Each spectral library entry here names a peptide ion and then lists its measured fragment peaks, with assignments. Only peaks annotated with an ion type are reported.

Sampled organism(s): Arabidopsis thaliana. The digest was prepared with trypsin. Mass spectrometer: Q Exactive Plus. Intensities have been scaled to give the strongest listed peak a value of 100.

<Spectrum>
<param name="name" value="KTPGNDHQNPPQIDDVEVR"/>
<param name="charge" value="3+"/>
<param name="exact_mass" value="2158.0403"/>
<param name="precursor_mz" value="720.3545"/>
<mz_array>584.304 1167.611 1070.548 992.459 965.450 274.187 535.782 502.304 175.119 230.150 845.435 732.350 617.326 496.735 212.139</mz_array>
<intensity_array>100 70 54 33 32 30 26 25 24 21 21 20 19 14 13</intensity_array>
<ion>"y(10)(2+)" "y(10)" "y(9)" "b(9)" "y(17)(2+)" "y(2)" "y(9)(2+)" "y(4)" "y(1)" "b(2)" "y(7)" "y(6)" "y(5)" "b(9)(2+)" "b(2)-H2O"</ion>
</Spectrum>
Certainty: 99%